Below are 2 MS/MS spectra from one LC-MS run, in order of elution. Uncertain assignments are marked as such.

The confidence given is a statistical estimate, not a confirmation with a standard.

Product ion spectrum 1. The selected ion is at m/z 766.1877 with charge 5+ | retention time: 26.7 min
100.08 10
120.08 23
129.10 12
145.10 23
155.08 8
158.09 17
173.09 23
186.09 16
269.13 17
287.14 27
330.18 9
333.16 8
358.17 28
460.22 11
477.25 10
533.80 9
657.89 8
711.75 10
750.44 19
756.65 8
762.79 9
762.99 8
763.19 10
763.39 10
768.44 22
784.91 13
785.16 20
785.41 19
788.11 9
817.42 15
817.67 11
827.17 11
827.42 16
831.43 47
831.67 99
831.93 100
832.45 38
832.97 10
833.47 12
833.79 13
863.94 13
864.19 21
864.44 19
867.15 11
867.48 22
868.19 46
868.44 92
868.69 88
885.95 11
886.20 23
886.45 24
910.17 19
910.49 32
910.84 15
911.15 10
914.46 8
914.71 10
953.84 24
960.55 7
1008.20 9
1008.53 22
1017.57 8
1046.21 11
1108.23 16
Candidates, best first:
#1 ATNAFGENYMETHNDVLEKYGKYGLAK[Methyl]PTPANLR (unlikely, 30%)
Interpreted peaks: [(768.44, "y(7)"), (657.89, "y(12)^2"), (750.44, "y(14)^2"), (960.55, "y(17)^2"), (833.47, "y(22)^3"), (867.15, "y(23)^3"), (910.17, "y(24)^3"), (953.84, "y(25)^3"), (1008.20, "y(26)^3"), (1046.21, "y(27)^3"), (1108.23, "y(29)^3"), (173.09, "b(2)"), (287.14, "b(3)"), (358.17, "b(4)"), (158.09, "y(1)-NH3"), (155.08, "b(2)-H2O"), (269.13, "b(3)-H2O"), (145.10, "a(2)"), (330.18, "a(4)"), (762.79, "parent-NH3^5"), (333.16, "internal NAF"), (120.08, "imm. F"), (762.99, "parent-NH3^5 iso1"), (763.19, "parent-NH3^5 iso2"), (763.39, "parent-NH3^5 iso3"), (867.48, "y(23)^3 iso1"), (1008.53, "y(26)^3 iso1")]

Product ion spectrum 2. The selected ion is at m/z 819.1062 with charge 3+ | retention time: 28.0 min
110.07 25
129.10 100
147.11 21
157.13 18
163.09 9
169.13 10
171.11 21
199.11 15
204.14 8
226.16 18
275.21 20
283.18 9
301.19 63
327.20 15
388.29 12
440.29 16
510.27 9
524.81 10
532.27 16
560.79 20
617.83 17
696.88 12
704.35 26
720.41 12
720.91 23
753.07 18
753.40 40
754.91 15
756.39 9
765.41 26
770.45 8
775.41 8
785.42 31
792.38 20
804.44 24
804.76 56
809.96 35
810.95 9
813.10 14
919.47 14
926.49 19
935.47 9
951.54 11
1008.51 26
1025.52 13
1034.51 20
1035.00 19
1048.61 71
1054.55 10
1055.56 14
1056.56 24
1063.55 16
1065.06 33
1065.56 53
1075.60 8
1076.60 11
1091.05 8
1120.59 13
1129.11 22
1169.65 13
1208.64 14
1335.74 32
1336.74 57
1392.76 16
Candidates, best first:
#1 TPKLDELEHGPW[Trp->Kynurenin]PSFVTEIKK (probable, 90%)
Precursor mass error: +7.0 ppm
Bonds covered: 12 of 20
Source protein: Sulfite reductase (NADPH) (DEACI_0668, A0A8S0W6P1)
Location: 6-26
Species: Acididesulfobacillus acetoxydans
Stretches of unproven order: D5-E8, P11-W12, P13-V16, T17-E18
Interpreted peaks: [(147.11, "y(1)"), (275.21, "y(2)"), (388.29, "y(3)"), (1048.61, "y(9)"), (524.81, "y(9)^2"), (1335.74, "y(11)"), (1392.76, "y(12)"), (696.88, "y(12)^2"), (765.41, "y(13)^2"), (1008.51, "y(17)^2"), (1065.06, "y(18)^2"), (1129.11, "y(19)^2"), (753.07, "y(19)^3"), (785.42, "y(20)^3"), (199.11, "b(2)"), (327.20, "b(3)"), (440.29, "b(4)"), (926.49, "b(8)"), (1063.55, "b(9)"), (532.27, "b(9)^2"), (560.79, "b(10)^2"), (704.35, "b(12)^2"), (919.47, "b(16)^2"), (1034.51, "b(18)^2"), (1091.05, "b(19)^2"), (129.10, "y(1)-H2O"), (301.19, "y(5)-NH3^2"), (1120.59, "y(19)-NH3^2"), (1025.52, "b(18)-H2O^2"), (171.11, "a(2)"), (813.10, "parent-H2O^3"), (226.16, "internal PK"), (110.07, "imm. H"), (753.40, "y(19)^3 iso1"), (1065.56, "y(18)^2 iso1")]

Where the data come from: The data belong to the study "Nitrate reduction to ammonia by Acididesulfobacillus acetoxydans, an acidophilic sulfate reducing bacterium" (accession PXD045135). The sample comes from Acididesulfobacillus acetoxydans. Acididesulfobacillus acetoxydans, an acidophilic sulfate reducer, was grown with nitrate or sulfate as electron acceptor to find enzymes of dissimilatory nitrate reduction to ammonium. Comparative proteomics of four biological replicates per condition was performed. Conditions of this sample: strain: DSM 29876; material: cells; medium: anoxic basal medium with glycerol and yeast extract; time: mid-exponential phase; treatment: sulfate as electron acceptor (20 mM sulfate). Enzymatic digestion was performed using trypsin. Recorded with HCD fragmentation (instrument: Orbitrap Exploris 480).